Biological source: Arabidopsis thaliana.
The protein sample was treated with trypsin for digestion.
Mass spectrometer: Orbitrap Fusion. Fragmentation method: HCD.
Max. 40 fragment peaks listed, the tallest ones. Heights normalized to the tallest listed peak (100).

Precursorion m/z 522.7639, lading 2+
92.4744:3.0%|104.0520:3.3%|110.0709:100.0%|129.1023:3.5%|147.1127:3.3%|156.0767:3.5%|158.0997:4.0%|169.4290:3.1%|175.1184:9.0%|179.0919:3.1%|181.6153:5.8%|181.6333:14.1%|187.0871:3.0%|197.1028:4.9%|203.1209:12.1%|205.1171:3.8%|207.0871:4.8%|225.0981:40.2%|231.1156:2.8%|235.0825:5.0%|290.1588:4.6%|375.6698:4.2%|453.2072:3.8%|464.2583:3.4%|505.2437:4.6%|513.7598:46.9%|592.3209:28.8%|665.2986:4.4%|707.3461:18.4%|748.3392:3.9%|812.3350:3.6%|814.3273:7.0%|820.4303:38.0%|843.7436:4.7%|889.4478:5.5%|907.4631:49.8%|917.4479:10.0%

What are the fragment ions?
175.1184 y1; 464.2583 y4; 592.3209 y6; 707.3461 y7; 820.4303 y8; 907.4631 y9; 225.0981 b2; 453.2072 b4; 889.4478 y9-H2O; 207.0871 b2-H2O; 197.1028 a2; 513.7598 precursor-H2O++; 110.0709 Imm-H

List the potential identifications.
HSLDGAFAAR
Confidence: 0.99

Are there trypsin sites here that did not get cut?
None were missed.

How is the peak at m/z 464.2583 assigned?
The identity of the m/z 464.2583 peak is y4: the last 4 residues (FAAR), charge 1+.

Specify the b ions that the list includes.
b2 and b4.